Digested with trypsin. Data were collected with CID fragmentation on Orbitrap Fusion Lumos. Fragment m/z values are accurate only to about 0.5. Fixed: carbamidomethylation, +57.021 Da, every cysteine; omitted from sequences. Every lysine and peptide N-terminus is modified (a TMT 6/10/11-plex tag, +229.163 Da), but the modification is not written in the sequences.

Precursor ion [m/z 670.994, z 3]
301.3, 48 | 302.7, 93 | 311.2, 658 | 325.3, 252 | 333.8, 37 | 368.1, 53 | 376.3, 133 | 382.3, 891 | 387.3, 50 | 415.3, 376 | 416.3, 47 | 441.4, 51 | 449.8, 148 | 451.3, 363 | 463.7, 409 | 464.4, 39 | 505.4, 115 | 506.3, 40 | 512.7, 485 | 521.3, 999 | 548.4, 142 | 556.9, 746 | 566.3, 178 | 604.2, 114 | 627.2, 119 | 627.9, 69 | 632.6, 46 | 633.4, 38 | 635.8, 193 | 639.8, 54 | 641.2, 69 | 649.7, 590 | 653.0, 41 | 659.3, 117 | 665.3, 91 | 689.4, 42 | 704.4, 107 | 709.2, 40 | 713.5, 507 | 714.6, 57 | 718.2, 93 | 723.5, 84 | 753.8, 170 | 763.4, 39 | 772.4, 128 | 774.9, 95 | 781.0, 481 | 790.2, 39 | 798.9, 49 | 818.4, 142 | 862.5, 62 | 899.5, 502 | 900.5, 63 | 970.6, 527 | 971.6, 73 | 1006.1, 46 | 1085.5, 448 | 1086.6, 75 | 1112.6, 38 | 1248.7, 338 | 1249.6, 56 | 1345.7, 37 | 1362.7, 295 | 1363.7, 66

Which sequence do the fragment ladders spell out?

Precursor m/z 670.994 at 3+ works out to 2009.960 Da neutral mass.

From the C-terminus, the y series, with water plus one proton (19.018) as its origin:
y? 451.3: +432.3 = a gap (residues unknown)
y? 566.3: +115.0 = D
y? 713.5: +147.2 = F
y? 899.5: +186.0 = W
y? 970.6: +71.1 = A
y? 1085.5: +114.9 = D
y? 1248.7: +163.2 = Y
y? 1362.7: +114.0 = N
From the final y ion to the whole peptide (MH+): 648.3 = a gap (residues unknown)

b ions read from the N-terminal end; the starting point is a proton (1.007):
b1 301.3: +300.3 = A with the terminal +229.16
b2 415.3: +114.0 = N
b? 763.4: +348.1 = a gap (residues unknown)
b? 1112.6: +349.2 = perhaps W + Y (order unknown)

Across the two ladders, b 415.3 to the complement of y 1362.7: 234.0 = perhaps A + Y, or F + S, or H + P, or M(+15.99) + S (order unknown)

These singly charged ions give only part of the sequence: AN<234.0>NYDAWFD<432.3>.

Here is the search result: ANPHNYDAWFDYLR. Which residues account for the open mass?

234.0: PH, 234.112 by calculation
432.3: YLR, 432.249 by calculation
The peptide's calculated mass is 2009.959 Da.

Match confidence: 0.99
Assignments:
521.3 b7^2+
382.3 b5^2+
556.9 b8^2+
649.7 b9^2+
970.6 y7
713.5 y5
899.5 y6
781.0 b11^2+
1085.5 y8
463.7 b6^2+
415.3 b2
451.3 y3
1248.7 y9
1362.7 y10
325.3 b4^2+
566.3 y4
665.3 prec-H2O^3+
723.5 b10^2+
1086.6 y8 isotope
971.6 y7 isotope
1363.7 y10 isotope
900.5 y6 isotope
862.5 b12^2+
714.6 y5 isotope
1249.6 y9 isotope
387.3 a2
798.9 y12^2+
301.3 b1
416.3 b2 isotope
763.4 b5
1112.6 b8
1345.7 y10-NH3